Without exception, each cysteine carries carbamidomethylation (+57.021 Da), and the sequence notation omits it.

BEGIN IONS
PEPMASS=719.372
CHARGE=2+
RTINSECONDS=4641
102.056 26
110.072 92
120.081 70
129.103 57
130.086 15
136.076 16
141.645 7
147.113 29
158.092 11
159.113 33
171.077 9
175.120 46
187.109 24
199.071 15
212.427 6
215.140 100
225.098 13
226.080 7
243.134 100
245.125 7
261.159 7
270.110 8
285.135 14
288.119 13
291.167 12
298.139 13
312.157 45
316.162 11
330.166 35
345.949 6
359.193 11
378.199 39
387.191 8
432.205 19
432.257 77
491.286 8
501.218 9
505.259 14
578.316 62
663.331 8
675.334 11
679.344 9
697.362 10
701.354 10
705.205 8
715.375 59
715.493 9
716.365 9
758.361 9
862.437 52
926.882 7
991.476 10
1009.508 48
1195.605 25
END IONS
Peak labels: 102.06 is immonium E | 110.07 is immonium H | 120.08 is immonium F | 129.10 is y1-H2O | 130.09 is y1-NH3 | 147.11 is y1 | 159.11 is int SV-CO | 187.11 is int SV | 215.14 is a2 | 225.10 is int HS | 243.13 is b2 | 285.14 is int FH | 291.17 is y3 | 312.16 is b3-H2O | 330.17 is b3 | 378.20 is y4 | 432.21 is int FFH | 491.29 is y5 | 505.26 is y9^2 | 578.32 is y6 | 697.36 is y7-H2O | 715.38 is y7 | 862.44 is y8 | 1009.51 is y9 | 1195.61 is y11
Hits:
#1 LESVFFHSLSGSK, confident
PTMs: none | Backbone bonds with an ion: 10 of 12 | From protein: Serum response factor-binding protein 1 (SRFBP1, Q8NEF9) | Position in protein: 340-352 | Protein's organism: Homo sapiens

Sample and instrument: The sample was obtained from Homo sapiens. Sample conditions: strain: primary human umbilical vein endothelial cells (HUVEC); material: cells; extract: nuclear protein fraction; treatment: untreated control; method: Q Exactive, data-dependent label-free. Proteins were digested with trypsin. Frag. method: HCD.